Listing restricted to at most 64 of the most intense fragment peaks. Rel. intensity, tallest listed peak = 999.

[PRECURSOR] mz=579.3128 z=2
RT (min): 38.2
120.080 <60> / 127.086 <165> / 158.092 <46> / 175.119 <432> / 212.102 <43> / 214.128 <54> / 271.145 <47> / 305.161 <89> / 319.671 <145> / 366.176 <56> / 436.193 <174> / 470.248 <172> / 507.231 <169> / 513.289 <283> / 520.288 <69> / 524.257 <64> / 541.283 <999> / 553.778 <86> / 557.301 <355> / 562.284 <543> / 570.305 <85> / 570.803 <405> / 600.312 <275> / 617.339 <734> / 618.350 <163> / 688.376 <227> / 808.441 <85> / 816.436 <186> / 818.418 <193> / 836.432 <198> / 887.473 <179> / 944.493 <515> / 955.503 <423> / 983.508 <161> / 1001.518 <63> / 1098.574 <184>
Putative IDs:
1) (cam)-RGAQAPPTFR 0.75
Assignments:
120.080 → immonium F
158.092 → y1-NH3
175.119 → y1
214.128 → b1
271.145 → b5++
305.161 → y2-NH3
319.671 → b6++
470.248 → b4
513.289 → a5
520.288 → y4
524.257 → b5-NH3
541.283 → b5
570.305 → parent-H2O++
570.803 → parent-NH3++
600.312 → y5-NH3
617.339 → y5
688.376 → y6
808.441 → a8
816.436 → y7
818.418 → b8-H2O
836.432 → b8
887.473 → y8
944.493 → y9
955.503 → a9
983.508 → b9

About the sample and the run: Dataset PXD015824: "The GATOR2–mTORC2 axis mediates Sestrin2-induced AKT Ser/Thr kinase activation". Taxon: Homo sapiens. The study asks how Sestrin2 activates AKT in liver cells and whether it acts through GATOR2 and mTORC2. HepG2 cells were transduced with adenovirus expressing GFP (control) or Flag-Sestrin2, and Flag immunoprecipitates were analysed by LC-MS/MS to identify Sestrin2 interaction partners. Sample conditions: strain: HepG2; material: cell lysate; extract: anti-Flag pull-down; time: 24 h after adenovirus. Proteins were proteolysed with trypsin. Recorded with HCD fragmentation (instrument: Orbitrap Fusion).